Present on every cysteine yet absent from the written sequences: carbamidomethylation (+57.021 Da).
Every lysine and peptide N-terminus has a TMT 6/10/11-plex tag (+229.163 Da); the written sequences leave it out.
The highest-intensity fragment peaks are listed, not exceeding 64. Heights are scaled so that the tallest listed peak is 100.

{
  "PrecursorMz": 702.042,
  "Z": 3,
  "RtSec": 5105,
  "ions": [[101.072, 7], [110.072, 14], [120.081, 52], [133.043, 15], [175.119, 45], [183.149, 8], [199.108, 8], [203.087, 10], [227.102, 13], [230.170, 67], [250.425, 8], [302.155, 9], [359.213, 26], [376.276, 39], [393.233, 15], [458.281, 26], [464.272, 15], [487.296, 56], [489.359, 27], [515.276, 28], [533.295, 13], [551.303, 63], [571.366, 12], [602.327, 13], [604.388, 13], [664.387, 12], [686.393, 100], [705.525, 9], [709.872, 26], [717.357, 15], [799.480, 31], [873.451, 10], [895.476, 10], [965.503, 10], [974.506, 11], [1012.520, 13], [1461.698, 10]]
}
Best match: EVIDIFEGVRDDQALR 99%
Mods: only the fixed ones
Chemical formula: C89[13C]4H151N24[15N]O30
Monoisotopic mass: 2103.1163 Da
Explained intensity: 62%
Bond coverage: 11 of 15
Species: Danio rerio
Observed mass: 2103.104 Da
Order taken from the database: F6-E7, G8-V9, Q13-L15
Interpreted peaks: immonium Q 101.072; immonium F 120.081; y1 175.119; whole tag 230.170; b1 359.213; b2 458.281; y4 487.296; y9²⁺ 515.276; b3 571.366; y5 602.327; b4 686.393; y12²⁺ 709.872; y6 717.357; b5 799.480; y7 873.451; b15²⁺ 965.503; y9-NH3 1012.520

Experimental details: In terms of species, the sample is from Danio rerio. Recorded for this sample: material: liver; time: 21 days exposure. Digestion enzyme: trypsin. Acquired on Q Exactive.